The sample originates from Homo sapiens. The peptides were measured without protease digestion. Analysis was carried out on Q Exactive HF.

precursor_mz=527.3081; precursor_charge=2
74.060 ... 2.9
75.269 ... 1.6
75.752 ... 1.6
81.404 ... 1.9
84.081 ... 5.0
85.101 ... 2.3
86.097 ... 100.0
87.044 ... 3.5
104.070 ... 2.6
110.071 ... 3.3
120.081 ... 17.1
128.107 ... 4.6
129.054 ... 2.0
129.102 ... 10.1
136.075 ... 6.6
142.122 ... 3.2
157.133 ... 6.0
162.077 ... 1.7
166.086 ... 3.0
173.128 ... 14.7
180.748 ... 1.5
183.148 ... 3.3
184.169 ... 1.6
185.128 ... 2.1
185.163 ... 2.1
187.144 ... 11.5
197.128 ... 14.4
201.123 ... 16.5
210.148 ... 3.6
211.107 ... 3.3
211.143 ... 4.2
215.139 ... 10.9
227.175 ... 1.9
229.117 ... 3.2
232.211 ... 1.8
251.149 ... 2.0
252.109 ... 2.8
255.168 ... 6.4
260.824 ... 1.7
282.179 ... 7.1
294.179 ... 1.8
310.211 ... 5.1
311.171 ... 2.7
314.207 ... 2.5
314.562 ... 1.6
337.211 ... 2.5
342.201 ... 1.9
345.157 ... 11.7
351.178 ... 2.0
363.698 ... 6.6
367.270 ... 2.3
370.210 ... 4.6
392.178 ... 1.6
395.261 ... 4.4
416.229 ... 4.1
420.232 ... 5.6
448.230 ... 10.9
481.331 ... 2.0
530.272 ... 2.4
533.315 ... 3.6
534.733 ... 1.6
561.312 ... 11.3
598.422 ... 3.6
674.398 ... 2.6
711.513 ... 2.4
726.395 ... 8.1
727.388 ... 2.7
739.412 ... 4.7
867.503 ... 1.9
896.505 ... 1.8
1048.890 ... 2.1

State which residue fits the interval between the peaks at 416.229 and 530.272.
The gap amounts to 114.043; the matching residue is asparagine (N) at residue mass 114.043.

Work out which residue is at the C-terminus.
It is phenylalanine (F).

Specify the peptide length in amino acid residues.
A total of 9 residues.

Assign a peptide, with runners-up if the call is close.
LTLPVNHIF
Confidence in the match: 98%

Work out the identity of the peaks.
166.086 (y1) | 416.229 (y3) | 530.272 (y4) | 726.395 (y6) | 363.698 (y6++) | 215.139 (b2) | 197.128 (b2-H2O) | 310.211 (b3-H2O) | 187.144 (a2) | 183.148 (int LP-CO) | 211.143 (int LP) | 251.149 (int HI) | 252.109 (int NH) | 311.171 (int PVN) | 351.178 (int VNH) | 448.230 (int PVNH) | 561.312 (int PVNHI) | 74.060 (Imm-T) | 86.097 (Imm-L/I) | 110.071 (Imm-H) | 120.081 (Imm-F)

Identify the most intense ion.
At m/z 86.097 the ion is Imm-L/I, which denotes the immonium ion of leucine or isoleucine.

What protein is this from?
Telomere-associated protein RIF1 (RIF1, Q5UIP0), residues 683 to 691.

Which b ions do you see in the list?
b2.

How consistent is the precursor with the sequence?
The error is -0.2 ppm, given a calculated m/z of 527.3082.